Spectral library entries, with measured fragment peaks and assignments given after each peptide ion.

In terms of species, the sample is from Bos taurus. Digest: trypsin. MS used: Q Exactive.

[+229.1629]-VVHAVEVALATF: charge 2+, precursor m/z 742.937
432.760: 100.0 <b6++>
120.081: 44.7 <immonium F>
318.705: 44.3
482.294: 43.7 <b7++>
283.186: 34.0
517.813: 31.7 <b8++>
368.239: 27.8
136.076: 24.1
612.426: 21.6
230.170: 20.4 <cleaved tag>
376.275: 19.8
110.071: 19.0 <immonium H>
565.366: 12.9 <b3>
636.403: 12.3 <b4>
499.343: 12.2
468.297: 10.5
354.242: 10.4
428.307: 10.2 <b2>
796.548: 9.5
248.180: 9.2
864.513: 8.9 <b6>
418.762: 8.8
183.149: 8.5
725.513: 8.3
475.343: 8.2
101.071: 8.0
211.144: 7.8
267.133: 7.7 <y2>
166.086: 7.4 <y1>
735.468: 6.5 <b5>
159.091: 6.2
1034.621: 6.0 <b8>
1100.590: 5.9
133.043: 5.7
329.238: 5.5 <b1>
173.092: 5.3 <internal AT>
432.260: 5.2
185.128: 5.2 <internal AL>
963.583: 5.1 <b7>
216.098: 5.0
Assignment confidence: 99%